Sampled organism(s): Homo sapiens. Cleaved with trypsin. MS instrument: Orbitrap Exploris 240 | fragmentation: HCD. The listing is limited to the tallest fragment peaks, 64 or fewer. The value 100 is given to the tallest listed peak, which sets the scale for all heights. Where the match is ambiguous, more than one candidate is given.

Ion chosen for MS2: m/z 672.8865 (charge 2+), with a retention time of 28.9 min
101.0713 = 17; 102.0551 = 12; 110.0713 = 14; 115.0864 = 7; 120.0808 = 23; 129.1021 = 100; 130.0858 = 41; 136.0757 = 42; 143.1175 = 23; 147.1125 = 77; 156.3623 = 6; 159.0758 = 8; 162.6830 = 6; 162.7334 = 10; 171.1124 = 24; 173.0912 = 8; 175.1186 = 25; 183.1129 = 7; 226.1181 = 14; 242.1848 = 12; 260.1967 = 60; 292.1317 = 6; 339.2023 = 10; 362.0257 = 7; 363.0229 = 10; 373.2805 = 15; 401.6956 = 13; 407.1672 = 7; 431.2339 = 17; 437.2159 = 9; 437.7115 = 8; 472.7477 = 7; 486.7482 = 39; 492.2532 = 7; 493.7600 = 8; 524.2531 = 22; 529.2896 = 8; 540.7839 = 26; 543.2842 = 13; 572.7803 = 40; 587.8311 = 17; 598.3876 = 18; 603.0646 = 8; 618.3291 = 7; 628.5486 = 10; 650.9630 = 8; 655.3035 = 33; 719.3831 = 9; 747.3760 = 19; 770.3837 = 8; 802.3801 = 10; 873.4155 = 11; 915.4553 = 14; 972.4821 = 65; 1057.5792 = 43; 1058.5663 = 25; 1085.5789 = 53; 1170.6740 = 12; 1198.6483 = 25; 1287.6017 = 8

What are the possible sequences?
VAYQREPQILK
Chance of being right: 0.99

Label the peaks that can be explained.
101.0713 [immonium Q] | 102.0551 [immonium E] | 129.1021 [y1-H2O] | 130.0858 [y1-NH3] | 136.0757 [immonium Y] | 143.1175 [a2] | 147.1125 [y1] | 171.1124 [b2] | 226.1181 [int. PQ] | 242.1848 [y2-H2O] | 260.1967 [y2] | 339.2023 [int. PQI] | 373.2805 [y3] | 486.7482 [b8++] | 543.2842 [b9++] | 587.8311 [y9++] | 598.3876 [y5] | 618.3291 [b5] | 719.3831 [a6] | 747.3760 [b6] | 972.4821 [b8] | 1057.5792 [a9] | 1085.5789 [b9] | 1198.6483 [b10]